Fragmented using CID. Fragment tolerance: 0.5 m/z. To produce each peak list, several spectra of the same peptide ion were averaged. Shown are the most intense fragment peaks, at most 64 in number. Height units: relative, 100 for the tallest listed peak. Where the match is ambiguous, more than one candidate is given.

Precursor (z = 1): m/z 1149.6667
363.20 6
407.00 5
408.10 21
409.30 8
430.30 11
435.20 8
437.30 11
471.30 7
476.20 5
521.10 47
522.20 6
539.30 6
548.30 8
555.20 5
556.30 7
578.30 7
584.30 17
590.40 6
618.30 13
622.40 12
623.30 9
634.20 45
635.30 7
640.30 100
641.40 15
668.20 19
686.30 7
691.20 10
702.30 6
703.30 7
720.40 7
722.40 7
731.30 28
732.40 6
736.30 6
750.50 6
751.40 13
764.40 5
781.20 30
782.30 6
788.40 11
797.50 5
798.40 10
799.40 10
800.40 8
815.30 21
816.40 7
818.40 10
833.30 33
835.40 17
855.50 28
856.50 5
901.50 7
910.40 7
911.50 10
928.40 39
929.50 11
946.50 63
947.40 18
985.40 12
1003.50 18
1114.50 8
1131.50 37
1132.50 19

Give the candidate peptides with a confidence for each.
FFSQPLLLGK
Confidence in the match: 99%
Other possibilities: n/a

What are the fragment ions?
430.30: y4
640.30: y6
641.40: y6+i
702.30: b6-H2O
751.40: y7-NH3
815.30: b7-H2O
816.40: b7-H2O+i
833.30: b7
855.50: y8
856.50: y8+i
928.40: b8-H2O
929.50: b8-H2O+i
946.50: b8
947.40: b8+i
985.40: b9-H2O
1003.50: b9
1131.50: parent-H2O

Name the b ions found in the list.
b7, b8 and b9.

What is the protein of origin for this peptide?
Malate dehydrogenase (mdh, P61889), residues 263 to 272.

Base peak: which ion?
The signal at m/z 640.30 is annotated y6: the last 6 residues (PLLLGK), charge 1+.

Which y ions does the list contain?
y4, y6 and y8.